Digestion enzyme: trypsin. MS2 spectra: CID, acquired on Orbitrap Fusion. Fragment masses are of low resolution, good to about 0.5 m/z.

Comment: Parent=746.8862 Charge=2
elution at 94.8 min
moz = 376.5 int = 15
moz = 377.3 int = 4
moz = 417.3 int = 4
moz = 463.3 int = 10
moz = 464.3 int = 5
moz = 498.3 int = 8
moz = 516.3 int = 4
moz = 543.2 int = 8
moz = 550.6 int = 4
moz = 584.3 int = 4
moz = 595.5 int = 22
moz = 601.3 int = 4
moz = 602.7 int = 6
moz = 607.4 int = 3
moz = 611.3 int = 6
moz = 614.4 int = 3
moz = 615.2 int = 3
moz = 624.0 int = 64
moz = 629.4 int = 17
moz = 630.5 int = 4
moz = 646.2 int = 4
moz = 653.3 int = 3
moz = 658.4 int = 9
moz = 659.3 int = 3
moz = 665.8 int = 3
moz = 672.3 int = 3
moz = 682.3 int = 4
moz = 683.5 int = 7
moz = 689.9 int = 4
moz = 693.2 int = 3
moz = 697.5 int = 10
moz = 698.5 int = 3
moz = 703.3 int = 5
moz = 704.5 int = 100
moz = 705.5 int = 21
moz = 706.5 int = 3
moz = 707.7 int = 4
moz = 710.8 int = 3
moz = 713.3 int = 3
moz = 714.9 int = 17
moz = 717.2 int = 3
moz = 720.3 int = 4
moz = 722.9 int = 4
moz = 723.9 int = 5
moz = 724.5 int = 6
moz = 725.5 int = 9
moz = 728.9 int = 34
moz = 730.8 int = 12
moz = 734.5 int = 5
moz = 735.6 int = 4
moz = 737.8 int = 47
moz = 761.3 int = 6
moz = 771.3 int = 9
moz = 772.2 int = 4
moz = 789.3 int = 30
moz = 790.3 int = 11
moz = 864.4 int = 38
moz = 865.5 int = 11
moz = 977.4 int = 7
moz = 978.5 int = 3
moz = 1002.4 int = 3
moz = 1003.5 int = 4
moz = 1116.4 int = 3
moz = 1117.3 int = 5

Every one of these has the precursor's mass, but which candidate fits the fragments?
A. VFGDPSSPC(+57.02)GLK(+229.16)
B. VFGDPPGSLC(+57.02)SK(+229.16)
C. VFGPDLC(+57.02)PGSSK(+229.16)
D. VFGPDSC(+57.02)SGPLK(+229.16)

(C)

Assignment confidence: secure, 99%
Fragment annotation:
376.5  y1
463.3  y2
607.4  y4
704.5  y5
864.4  y6
977.4  y7
595.5  y9(2+)
624.0  y10(2+)
697.5  y11(2+)
516.3  b5
629.4  b6
789.3  b7
498.3  b5-H2O
611.3  b6-H2O
771.3  b7-H2O
737.8  precursor-H2O(2+)
377.3  y1 M+1
630.5  b6 M+1
705.5  y5 M+1
772.2  b7-H2O M+1
790.3  b7 M+1
865.5  y6 M+1
978.5  y7 M+1